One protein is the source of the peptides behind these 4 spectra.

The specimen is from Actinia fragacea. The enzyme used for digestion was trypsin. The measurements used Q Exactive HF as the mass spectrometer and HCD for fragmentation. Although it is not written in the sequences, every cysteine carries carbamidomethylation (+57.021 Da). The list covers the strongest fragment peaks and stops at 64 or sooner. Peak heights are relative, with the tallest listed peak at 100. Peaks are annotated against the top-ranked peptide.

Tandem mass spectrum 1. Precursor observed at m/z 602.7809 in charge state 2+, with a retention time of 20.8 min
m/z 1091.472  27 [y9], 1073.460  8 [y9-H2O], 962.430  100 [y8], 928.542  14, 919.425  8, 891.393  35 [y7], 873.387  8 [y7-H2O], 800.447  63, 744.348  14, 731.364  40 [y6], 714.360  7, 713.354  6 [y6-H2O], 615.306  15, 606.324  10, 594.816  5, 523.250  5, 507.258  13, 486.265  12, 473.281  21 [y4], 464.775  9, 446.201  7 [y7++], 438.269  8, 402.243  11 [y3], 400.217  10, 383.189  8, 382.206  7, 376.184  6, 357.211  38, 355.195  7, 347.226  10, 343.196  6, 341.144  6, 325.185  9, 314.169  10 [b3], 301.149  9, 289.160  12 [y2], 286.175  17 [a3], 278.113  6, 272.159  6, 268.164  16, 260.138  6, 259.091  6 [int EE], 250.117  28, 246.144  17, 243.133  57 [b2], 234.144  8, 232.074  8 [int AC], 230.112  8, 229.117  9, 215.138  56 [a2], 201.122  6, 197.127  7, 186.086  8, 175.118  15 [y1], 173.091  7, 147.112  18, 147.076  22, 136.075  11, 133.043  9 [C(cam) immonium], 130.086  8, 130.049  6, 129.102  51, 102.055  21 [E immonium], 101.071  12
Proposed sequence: IEACEEAINR
Conf.: 0.99

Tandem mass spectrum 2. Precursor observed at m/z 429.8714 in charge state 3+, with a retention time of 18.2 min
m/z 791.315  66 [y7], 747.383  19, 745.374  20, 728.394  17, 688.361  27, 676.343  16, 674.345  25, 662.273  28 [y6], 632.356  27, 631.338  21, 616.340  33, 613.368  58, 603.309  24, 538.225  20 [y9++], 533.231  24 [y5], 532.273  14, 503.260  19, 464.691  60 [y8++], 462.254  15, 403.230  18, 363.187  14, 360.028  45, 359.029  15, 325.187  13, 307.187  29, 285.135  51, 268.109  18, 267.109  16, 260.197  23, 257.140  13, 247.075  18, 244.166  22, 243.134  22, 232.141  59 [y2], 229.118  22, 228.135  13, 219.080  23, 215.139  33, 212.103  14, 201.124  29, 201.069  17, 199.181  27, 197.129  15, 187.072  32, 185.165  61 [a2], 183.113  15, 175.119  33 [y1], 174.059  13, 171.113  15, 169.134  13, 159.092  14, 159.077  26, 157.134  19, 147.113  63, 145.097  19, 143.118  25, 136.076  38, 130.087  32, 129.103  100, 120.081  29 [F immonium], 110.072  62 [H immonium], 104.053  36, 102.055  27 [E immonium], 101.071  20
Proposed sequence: VIFHEEGEDGR
Conf.: 0.99

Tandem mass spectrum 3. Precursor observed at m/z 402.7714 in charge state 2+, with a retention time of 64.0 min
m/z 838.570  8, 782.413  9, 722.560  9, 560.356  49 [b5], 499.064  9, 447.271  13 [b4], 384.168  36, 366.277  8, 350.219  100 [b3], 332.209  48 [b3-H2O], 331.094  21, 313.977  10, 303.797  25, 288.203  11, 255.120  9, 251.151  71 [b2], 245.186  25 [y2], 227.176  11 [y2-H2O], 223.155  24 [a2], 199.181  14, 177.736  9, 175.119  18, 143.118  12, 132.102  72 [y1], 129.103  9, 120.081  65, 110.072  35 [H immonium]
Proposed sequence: HLVPLLI
Conf.: 0.98

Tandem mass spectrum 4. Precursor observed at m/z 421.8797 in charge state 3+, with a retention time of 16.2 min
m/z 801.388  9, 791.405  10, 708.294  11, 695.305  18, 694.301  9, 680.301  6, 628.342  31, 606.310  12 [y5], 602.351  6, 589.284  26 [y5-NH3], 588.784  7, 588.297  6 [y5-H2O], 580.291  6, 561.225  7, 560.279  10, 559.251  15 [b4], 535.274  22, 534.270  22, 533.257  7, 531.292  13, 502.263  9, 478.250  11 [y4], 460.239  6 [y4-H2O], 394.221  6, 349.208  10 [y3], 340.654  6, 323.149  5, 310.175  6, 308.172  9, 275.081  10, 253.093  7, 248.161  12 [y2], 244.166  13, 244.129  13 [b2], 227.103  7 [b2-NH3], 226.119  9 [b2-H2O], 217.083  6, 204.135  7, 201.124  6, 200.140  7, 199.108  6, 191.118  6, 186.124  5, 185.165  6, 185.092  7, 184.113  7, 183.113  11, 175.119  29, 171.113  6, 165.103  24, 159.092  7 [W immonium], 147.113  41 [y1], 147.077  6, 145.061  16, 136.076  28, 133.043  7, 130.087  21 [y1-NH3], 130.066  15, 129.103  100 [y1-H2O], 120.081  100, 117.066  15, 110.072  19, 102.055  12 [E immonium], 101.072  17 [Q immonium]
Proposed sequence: KDEWVQETTK
Conf.: 0.99

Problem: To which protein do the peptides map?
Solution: Vinculin (LOC116293823, A0A6P8HPZ5, Actinia tenebrosa).

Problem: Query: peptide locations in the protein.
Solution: VIFHEEGEDGR (24-34), HLVPLLI (199-205), KDEWVQETTK (589-598), IEACEEAINR (613-622).

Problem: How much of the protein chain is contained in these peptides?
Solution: 38 of the 970 residues, or 4%.